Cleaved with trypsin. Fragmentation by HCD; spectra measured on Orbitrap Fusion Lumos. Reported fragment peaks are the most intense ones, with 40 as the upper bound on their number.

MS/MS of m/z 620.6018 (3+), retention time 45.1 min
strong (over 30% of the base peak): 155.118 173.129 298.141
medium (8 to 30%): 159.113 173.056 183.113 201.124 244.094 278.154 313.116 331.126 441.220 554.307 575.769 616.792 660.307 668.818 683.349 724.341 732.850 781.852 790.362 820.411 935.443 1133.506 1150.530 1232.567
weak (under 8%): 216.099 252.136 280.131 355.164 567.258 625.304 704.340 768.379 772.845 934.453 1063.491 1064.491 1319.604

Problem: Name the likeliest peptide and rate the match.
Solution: S[Phospho]LDGASVSENHEIYMK
Probability correct: 99%

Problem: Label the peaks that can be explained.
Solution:
internal DG 173.056
b2-H3PO4 183.113
internal GAS 216.099
internal EN 244.094
y2 278.154
b3-H3PO4 298.141
internal SEN-H2O 313.116
internal SEN 331.126
b4-H3PO4 355.164
y3 441.220
y4 554.307
y9-NH3 2+ 567.258
y9 2+ 575.769
y10-NH3 2+ 616.792
y10 2+ 625.304
y11-NH3 2+ 660.307
y11 2+ 668.818
y5 683.349
y12 2+ 704.340
y13-NH3 2+ 724.341
y13 2+ 732.850
y14-NH3 2+ 781.852
y14 2+ 790.362
y6 820.411
y7 934.453
y8 1063.491
y9-NH3 1133.506
y9 1150.530
y10-NH3 1232.567
y11-NH3 1319.604